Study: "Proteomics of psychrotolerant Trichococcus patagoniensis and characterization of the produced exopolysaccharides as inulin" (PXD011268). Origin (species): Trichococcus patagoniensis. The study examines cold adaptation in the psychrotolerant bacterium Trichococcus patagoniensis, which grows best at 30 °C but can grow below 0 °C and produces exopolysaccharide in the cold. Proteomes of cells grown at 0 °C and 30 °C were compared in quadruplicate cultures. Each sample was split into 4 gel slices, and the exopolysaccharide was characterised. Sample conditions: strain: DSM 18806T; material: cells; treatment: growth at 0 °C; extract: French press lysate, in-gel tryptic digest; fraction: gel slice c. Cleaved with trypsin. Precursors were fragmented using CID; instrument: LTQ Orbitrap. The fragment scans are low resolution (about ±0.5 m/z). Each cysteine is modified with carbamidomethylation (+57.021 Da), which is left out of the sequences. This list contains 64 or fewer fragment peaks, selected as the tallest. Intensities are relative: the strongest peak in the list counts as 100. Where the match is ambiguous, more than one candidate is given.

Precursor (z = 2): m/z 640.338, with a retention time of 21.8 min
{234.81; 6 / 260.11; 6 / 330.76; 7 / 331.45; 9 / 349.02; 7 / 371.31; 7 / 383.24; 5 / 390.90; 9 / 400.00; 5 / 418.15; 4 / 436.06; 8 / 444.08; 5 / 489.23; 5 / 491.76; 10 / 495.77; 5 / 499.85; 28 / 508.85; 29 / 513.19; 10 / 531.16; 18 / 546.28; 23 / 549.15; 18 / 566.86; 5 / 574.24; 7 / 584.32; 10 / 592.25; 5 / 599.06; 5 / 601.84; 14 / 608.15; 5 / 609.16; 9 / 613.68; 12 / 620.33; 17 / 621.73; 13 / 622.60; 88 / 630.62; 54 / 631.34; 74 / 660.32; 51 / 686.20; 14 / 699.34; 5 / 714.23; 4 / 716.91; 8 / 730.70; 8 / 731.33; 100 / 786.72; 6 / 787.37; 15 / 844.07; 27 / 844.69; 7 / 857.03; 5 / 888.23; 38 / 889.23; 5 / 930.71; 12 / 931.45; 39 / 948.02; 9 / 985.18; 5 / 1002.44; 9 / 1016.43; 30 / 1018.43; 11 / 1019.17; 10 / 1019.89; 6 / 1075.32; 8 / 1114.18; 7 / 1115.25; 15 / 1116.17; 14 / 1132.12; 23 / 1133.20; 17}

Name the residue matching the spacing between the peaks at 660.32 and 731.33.
The spacing of 71.01 matches alanine (A), whose residue mass is 71.04.

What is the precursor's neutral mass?
The m/z less the proton mass (1.00728), all multiplied by 2, is 1278.661 Da.

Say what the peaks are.
y2+ 260.11
y4+ 489.23
y5+ 546.28
y6+ 660.32
y6++ 330.76
y7+ 731.33
y9+ 931.45
y10+ 1018.43
y12++ 566.86
b4+ 349.02
b5+ 436.06
b6+ 549.15
b7+ 620.33
y3-NH3+ 371.31
y7-NH3+ 714.23
b5-H2O+ 418.15
b6-H2O+ 531.16
b11-H2O+ 1002.44
a7+ 592.25
precursor-H2O++ 631.34

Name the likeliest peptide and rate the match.
FGGSSLANGTQLK 99%

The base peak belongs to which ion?
The peak at m/z 731.33 belongs to y7+, i.e. the last 7 residues (ANGTQLK), charge 1+.

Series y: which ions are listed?
y2, y4, y5, y6, y7, y9, y10 and y12.

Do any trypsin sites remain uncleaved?
No site was missed.

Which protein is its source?
Aspartokinase (C8U37_105124, A0A2T5IN30), residues 6 to 18.